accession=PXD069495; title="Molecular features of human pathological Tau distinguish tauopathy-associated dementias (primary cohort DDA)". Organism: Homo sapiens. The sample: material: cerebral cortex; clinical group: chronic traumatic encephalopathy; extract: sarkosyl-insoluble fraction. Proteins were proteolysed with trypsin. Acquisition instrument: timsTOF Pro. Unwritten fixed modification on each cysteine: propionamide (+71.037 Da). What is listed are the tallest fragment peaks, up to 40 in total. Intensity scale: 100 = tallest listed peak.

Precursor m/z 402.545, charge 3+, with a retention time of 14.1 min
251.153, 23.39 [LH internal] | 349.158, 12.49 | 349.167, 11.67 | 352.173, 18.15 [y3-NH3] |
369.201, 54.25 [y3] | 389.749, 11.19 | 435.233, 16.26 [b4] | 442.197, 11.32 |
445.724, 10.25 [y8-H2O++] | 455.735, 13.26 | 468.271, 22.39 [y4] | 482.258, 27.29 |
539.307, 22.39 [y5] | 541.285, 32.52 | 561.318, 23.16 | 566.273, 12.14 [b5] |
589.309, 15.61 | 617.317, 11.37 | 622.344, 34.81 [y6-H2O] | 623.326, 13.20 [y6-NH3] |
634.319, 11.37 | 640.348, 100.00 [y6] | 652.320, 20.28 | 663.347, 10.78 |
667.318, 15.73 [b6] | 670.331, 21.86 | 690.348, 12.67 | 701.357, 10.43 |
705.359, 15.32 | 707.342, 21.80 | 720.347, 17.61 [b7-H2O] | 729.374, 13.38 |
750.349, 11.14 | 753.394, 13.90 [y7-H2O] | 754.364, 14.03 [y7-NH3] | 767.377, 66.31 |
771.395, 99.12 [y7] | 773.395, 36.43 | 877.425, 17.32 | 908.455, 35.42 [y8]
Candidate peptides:
1. SPLHMTAVHGR, confident, 99%
Modified residues: none; Molecular formula: C51H84N18O14S; Intensity explained: 54%; Bonds covered: 6 of 10; Neutral mass: 1204.613 Da; Stretches of unproven order: S1-L3, H9-R11